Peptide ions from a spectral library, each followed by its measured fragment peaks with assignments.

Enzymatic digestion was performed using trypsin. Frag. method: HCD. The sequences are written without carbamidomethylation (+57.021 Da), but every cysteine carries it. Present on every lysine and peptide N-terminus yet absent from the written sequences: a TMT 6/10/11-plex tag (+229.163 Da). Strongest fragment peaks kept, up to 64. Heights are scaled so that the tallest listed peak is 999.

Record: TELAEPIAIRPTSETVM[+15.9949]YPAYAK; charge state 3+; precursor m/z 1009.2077
110.0705: 172;
136.0747: 137 <imm(Y)>;
169.0960: 88;
173.1482: 67;
175.1176: 137;
176.1585: 76;
183.1478: 318;
188.1582: 86;
211.1428: 172;
230.1688: 894 <tag ion>;
248.1795: 202;
282.1794: 114 <int PIA>;
303.2209: 84 <a1>;
331.2157: 153 <b1>;
332.1581: 70 <int YPA>;
376.2733: 485 <y1>;
432.2636: 66 <a2>;
447.3101: 239 <y2>;
460.2574: 351 <b2>;
545.3462: 71 <a3>;
561.2949: 253;
573.3401: 209 <b3>;
610.3717: 157 <y3>;
644.3769: 257 <b4>;
657.4451: 81;
662.3919: 98 <b10^2>;
745.3347: 59;
745.4246: 80 <a5>;
773.4183: 528 <b5>;
778.4595: 456 <y5>;
826.4769: 97;
846.4258: 87;
870.4731: 66 <b6>;
920.5015: 97;
941.5233: 109 <y6>;
955.5365: 216;
956.0372: 335;
970.0333: 174;
973.5357: 83;
982.5423: 88;
987.8782: 70 <precursor-CH4SO^3>;
988.2097: 999;
1004.5389: 69;
1011.0507: 65;
1011.5529: 135;
1024.5599: 96 <y7-CH4SO>;
1043.5522: 63;
1054.5913: 108 <b8>;
1066.0782: 117;
1076.5316: 79;
1079.0858: 83;
1093.0825: 164;
1095.1073: 88;
1095.6060: 261;
1167.6675: 62 <b9>;
1177.1324: 62;
1195.6421: 72;
1252.1849: 92;
1278.6205: 88;
1316.7036: 60;
1367.7362: 83;
1394.2428: 64;
1403.2491: 316;
1464.6931: 102
Chance of being right: 99%

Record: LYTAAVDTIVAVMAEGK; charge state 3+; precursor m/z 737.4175
110.0705: 183;
120.0799: 873;
133.0849: 767;
141.0536: 173;
144.1167: 182;
147.1006: 220;
155.0691: 267;
155.0802: 174;
173.1484: 134;
177.1109: 164;
186.0863: 187;
194.9939: 126;
198.1438: 510;
230.1688: 999 <tag ion>;
248.1793: 207;
254.1487: 310;
375.2204: 182;
376.2730: 991 <y1>;
392.2469: 183;
420.7584: 538;
424.7542: 287;
433.2946: 512 <y2>;
444.0954: 170;
444.2995: 160;
462.1058: 130;
463.3039: 209;
477.2986: 274;
489.3568: 376;
507.3123: 329;
523.7855: 203;
527.3366: 156;
532.7916: 243;
542.3469: 283;
560.3924: 560;
562.3354: 292 <y3>;
562.3693: 131;
575.3389: 144;
580.3270: 191;
633.3711: 329 <y4>;
644.4636: 128;
646.3729: 130;
650.3673: 205;
655.4288: 479;
659.4608: 294;
673.3842: 693;
678.3988: 306 <b4>;
714.4958: 183;
726.4661: 151;
749.4333: 744 <b5>;
758.4895: 209;
764.4091: 320 <y5>;
772.5452: 137;
827.5344: 191;
828.5330: 267;
829.5400: 318;
840.5070: 800;
848.5017: 162 <b6>;
903.5065: 147;
953.5907: 244;
963.5266: 311 <b7>;
975.6091: 123;
976.6110: 163;
1046.5646: 428 <b8-H2O>;
1064.5741: 430 <b8>
Chance of being right: 98%

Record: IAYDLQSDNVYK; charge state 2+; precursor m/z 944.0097
136.0746: 99 <imm(Y)>;
173.1482: 57;
175.1550: 42;
176.1583: 68;
186.1516: 56;
188.1582: 102;
195.0752: 37;
230.1687: 999 <tag ion>;
282.1067: 46;
315.2573: 78 <a1>;
331.2156: 143;
343.2519: 83 <b1>;
359.2105: 237;
376.2732: 451 <y1>;
402.2523: 50;
411.1481: 45;
414.2888: 71 <b2>;
430.2471: 127;
475.3411: 138;
489.2838: 36;
517.2780: 82;
539.3353: 73 <y2>;
546.3769: 125;
616.3098: 37;
618.3254: 54;
646.3195: 112;
647.3229: 114 <y9-NH3^2>;
692.3762: 193 <b4>;
709.4395: 71;
710.4418: 92;
733.3505: 90;
734.3538: 93;
752.4438: 55 <y4>;
792.3873: 39;
793.3901: 51;
802.3718: 64;
803.3746: 75;
805.4612: 45 <b5>;
820.3820: 118;
821.3854: 157;
822.5300: 36;
823.5252: 66;
906.4708: 44;
911.9836: 36;
916.4572: 47;
933.4665: 39;
934.4648: 100;
935.0124: 47 <precursor-H2O^2>;
952.5668: 39;
954.5036: 43 <y6>;
1035.5151: 47;
1062.5067: 133;
1063.5098: 278;
1064.5122: 306;
1135.5756: 42 <b8>;
1175.5902: 45;
1176.5936: 115;
1177.5959: 168;
1249.6193: 36 <b9>;
1339.6562: 48;
1340.6593: 85;
1411.6942: 55;
1728.9032: 55;
1729.9038: 104
Chance of being right: 99%

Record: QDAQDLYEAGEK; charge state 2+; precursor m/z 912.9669
173.1481: 68;
175.1548: 49;
176.1586: 94;
186.1512: 38;
188.1580: 80;
226.9524: 34;
230.1688: 999 <tag ion>;
244.0912: 34 <int QD>;
247.1950: 76;
313.2415: 29;
330.2318: 169 <a1>;
358.2263: 262 <b1>;
375.2521: 50;
376.2372: 41;
376.2733: 377 <y1>;
401.2675: 47;
430.1536: 53 <int DAQD>;
473.2523: 724 <b2>;
505.3139: 111 <y2>;
516.2935: 47 <a3>;
543.2349: 31;
544.2904: 206 <b3>;
544.3237: 32 <y3-H2O>;
561.3164: 39;
562.3358: 325 <y3>;
633.3723: 446 <y4>;
644.3513: 69 <a4>;
672.3469: 194 <b4>;
689.3735: 27;
715.3849: 35;
744.4022: 66 <y5-H2O>;
762.4126: 257 <y5>;
769.3591: 44 <b5-H2O>;
770.3480: 78 <b5-NH3>;
786.3692: 30;
787.3098: 29;
787.3722: 966 <b5>;
872.4603: 47 <a6>;
900.4551: 372 <b6>;
903.9552: 71 <precursor-H2O^2>;
904.4518: 96 <precursor-NH3^2>;
925.4742: 250 <y6>;
1035.5261: 91 <a7>;
1038.5581: 326 <y7>;
1046.4915: 39 <b7-NH3>;
1063.5190: 229 <b7>;
1135.5708: 28 <y8-H2O>;
1153.5834: 155 <y8>;
1164.5645: 46 <a8>;
1175.5314: 43 <b8-NH3>;
1192.5593: 323 <b8>;
1263.5925: 125 <b9>;
1281.6392: 34 <y9>;
1320.6178: 53 <b10>;
1352.6790: 138 <y10>;
1449.6597: 77 <b11>;
1467.7034: 145 <y11>;
1595.7673: 42;
1649.7819: 30;
1650.7812: 49;
1652.7794: 39;
1666.7968: 77;
1667.7969: 223;
1669.8116: 133
Chance of being right: 99%